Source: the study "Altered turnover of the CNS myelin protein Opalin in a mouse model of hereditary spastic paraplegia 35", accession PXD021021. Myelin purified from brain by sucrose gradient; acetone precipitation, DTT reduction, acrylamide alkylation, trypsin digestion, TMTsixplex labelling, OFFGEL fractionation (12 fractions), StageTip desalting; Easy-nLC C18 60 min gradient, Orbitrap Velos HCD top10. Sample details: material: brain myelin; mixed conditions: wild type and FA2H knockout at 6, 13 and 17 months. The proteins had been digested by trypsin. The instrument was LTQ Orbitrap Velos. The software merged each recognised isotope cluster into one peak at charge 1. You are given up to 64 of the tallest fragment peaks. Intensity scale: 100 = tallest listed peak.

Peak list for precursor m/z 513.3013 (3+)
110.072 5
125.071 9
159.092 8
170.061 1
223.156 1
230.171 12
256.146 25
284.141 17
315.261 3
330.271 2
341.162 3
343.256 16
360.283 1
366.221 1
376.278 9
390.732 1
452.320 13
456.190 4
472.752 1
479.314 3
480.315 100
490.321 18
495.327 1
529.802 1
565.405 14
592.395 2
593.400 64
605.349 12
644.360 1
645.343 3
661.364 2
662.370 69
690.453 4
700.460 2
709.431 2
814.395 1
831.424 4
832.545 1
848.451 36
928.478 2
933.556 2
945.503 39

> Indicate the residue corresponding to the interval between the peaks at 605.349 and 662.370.
A difference of 57.021 is observed; it matches glycine (G), residue mass 57.021.

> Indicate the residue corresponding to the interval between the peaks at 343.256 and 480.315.
The step is 137.059; histidine (H) has residue mass 137.059 and matches it.

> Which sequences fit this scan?
(+229.16)-LHIPWGDNK(+229.16)
Conf.: 99%

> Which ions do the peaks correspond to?
376.28 y1
490.32 y2
605.35 y3
662.37 y4
848.45 y5
945.50 y6
529.80 y7(2+)
343.26 b1
480.32 b2
593.40 b3
690.45 b4
933.56 b6
644.36 y4-H2O
645.34 y4-NH3
831.42 y5-NH3
928.48 y6-NH3
315.26 a1
452.32 a2
565.41 a3
256.15 internal PW-CO
284.14 internal PW
341.16 internal PWG
456.19 internal PWGD
110.07 immonium H
159.09 immonium W
230.17 tag ion

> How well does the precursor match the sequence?
The computed m/z is 513.3012; the error is therefore +0.1 ppm.